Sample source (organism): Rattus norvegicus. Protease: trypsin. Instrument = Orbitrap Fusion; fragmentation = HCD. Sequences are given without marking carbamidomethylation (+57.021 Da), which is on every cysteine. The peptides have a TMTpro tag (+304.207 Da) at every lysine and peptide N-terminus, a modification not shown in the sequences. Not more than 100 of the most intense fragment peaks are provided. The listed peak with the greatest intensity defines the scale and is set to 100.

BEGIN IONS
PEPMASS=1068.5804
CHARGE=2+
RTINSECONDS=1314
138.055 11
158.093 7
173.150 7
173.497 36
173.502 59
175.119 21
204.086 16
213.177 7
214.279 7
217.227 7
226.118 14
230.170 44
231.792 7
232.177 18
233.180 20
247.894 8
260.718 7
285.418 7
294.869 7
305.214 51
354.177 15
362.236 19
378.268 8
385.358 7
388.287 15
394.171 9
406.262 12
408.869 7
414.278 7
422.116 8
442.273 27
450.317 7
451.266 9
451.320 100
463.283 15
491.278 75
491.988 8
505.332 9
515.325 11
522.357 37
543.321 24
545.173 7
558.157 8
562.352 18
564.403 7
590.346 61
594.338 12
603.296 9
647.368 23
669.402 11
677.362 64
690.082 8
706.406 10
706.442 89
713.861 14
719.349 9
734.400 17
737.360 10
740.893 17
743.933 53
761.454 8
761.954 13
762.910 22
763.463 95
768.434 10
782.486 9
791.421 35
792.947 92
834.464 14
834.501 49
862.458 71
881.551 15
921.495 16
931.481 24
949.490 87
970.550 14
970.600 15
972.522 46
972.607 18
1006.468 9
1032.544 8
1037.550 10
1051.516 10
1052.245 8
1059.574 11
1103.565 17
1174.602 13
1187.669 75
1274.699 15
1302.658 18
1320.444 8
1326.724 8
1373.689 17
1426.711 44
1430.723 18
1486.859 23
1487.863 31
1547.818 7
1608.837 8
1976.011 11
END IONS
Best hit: GEVGSGASPGAQAGPSAK [0.99]
PTMs: only the fixed ones; Error: -0.3 ppm; Protein's organism: Rattus norvegicus; Measured neutral mass: 2135.146 Da
Marked peaks:
- 226.12: internal-PGA
- 305.21: tag ion
- 354.18: internal-PGAQ
- 362.24: b1
- 451.32: y1
- 463.28: a2
- 491.28: b2
- 505.33: y2-NH3
- 522.36: y2
- 562.35: a3
- 590.35: b3
- 594.34: y10++
- 647.37: b4
- 706.41: a5
- 706.44: y4
- 734.40: b5
- 763.46: y5
- 791.42: b6
- 834.46: a7
- 834.50: y6
- 862.46: b7
- 921.50: a8
- 931.48: b8-H2O
- 949.49: b8
- 1059.57: prec-H2O++
- 1103.57: b10
- 1174.60: b11
- 1187.67: y10
- 1274.70: y11
- 1302.66: b12
- 1373.69: b13
- 1430.72: b14